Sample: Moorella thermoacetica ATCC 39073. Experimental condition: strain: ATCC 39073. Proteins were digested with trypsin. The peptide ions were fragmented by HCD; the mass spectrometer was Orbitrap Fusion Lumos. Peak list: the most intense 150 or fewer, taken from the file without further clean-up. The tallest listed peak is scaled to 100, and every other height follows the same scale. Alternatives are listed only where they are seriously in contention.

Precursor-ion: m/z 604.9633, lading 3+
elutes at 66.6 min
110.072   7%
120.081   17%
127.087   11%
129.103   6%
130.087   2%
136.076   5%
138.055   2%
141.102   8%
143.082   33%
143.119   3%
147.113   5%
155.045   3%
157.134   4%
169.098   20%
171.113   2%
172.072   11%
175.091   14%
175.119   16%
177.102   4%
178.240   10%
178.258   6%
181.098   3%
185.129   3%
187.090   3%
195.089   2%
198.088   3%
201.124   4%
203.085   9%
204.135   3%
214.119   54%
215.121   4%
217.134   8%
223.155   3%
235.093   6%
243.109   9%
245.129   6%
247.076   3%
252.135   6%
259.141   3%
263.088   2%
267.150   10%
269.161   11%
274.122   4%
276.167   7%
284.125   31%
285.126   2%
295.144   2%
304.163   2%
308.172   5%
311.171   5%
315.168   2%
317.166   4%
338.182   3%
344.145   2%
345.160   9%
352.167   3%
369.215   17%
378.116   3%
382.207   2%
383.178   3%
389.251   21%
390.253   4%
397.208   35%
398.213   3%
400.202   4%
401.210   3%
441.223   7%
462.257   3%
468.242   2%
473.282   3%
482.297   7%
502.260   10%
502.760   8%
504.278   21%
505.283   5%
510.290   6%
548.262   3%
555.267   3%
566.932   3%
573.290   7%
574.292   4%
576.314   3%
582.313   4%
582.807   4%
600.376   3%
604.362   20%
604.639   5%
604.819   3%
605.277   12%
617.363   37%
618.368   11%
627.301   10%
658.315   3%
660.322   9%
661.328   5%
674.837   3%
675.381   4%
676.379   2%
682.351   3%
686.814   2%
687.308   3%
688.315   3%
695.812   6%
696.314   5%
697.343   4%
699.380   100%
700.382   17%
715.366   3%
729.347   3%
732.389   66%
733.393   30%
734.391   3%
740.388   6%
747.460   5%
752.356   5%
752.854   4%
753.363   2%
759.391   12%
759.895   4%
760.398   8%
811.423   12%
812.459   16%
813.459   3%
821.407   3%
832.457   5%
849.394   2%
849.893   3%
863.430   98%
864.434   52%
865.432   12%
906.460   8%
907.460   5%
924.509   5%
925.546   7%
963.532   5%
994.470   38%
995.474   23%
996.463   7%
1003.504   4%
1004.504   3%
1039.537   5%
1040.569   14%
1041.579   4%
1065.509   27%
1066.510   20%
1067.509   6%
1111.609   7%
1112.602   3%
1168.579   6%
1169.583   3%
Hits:
  GNALAAM[Oxidation]EDIALWHER	90%
Modifications: oxidation on M7 | Precursor mass error: +3.1 ppm | Intensity explained: 10% | Backbone bonds with an ion: 13 of 15 | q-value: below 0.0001 | Measured neutral mass: 1811.868 Da | Order not shown by the fragments: G1-N2
Annotated peaks: 110.072 imm. H, 155.045 b2-NH3+, 172.072 b2+, 175.119 y1+, 243.109 b3+, 304.163 y2+, 338.182 b4-H2O+, 397.208 y6-H2O++, 441.223 y3+, 627.301 y4+, 658.315 y10++, 729.347 y12++, 740.388 y5+, 811.423 y6+, 821.407 y14++, 924.509 y7+, 1039.537 y8+, 1168.579 y9+, 1169.583 y9+ isotope
Likely also present: AAAMMDIDLTR/2 at m/z 604.29, with 143.082 b2+, 214.119 b3+, 276.167 y2+, 345.160 b4+, 389.251 y3+, 504.278 y4+, 617.363 y5+, 732.389 y6+, 863.430 y7+, 994.470 y8+, 1065.509 y9+